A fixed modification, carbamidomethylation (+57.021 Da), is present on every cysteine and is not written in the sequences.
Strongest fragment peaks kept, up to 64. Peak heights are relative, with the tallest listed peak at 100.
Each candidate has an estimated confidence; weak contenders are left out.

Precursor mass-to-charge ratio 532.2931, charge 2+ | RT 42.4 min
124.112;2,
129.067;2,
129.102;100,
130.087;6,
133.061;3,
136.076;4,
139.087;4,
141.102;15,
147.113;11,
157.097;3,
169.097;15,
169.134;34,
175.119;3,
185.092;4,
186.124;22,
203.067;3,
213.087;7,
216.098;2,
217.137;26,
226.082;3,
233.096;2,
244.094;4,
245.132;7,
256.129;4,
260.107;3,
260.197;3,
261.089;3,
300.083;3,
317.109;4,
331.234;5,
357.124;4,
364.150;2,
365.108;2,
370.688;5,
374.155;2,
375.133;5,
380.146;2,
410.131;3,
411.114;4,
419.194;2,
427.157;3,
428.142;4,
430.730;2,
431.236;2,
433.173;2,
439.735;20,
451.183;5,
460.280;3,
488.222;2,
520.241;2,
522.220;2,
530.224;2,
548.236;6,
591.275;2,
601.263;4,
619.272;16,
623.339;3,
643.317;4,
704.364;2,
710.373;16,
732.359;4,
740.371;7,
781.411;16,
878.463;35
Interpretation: GKPASYEAIK
Match probability: 0.99
Competing matches: none
PTMs: none
Molecular formula: C48H78N12O15
Share of listed intensity explained: 59%
Bonds covered: 8 of 9
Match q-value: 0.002
Cleavage: one end was not made by the enzyme
Order not fixed by the main ion series: G1-K2
Peak assignments: 129.102 (y1-H2O) | 130.087 (y1-NH3) | 136.076 (immonium Y) | 147.113 (y1) | 169.097 (b2-NH3) | 186.124 (b2) | 256.129 (internal-PAS) | 260.197 (y2) | 331.234 (y3) | 364.150 (internal-YEA) | 380.146 (internal-SYE) | 419.194 (internal-PASY) | 430.730 (y8-H2O++) | 439.735 (y8++) | 451.183 (internal-ASYE) | 460.280 (y4) | 548.236 (internal-PASYE) | 619.272 (internal-PASYEA) | 623.339 (y5) | 710.373 (y6) | 781.411 (y7) | 878.463 (y8)

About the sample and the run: Sample source (organism): Bombyx mori. Sample details: material: whole animal; time: egg, freshly laid (white); stage: egg. Peptides were produced with trypsin as the protease. Instrument: Orbitrap Exploris 480; fragmentation: HCD.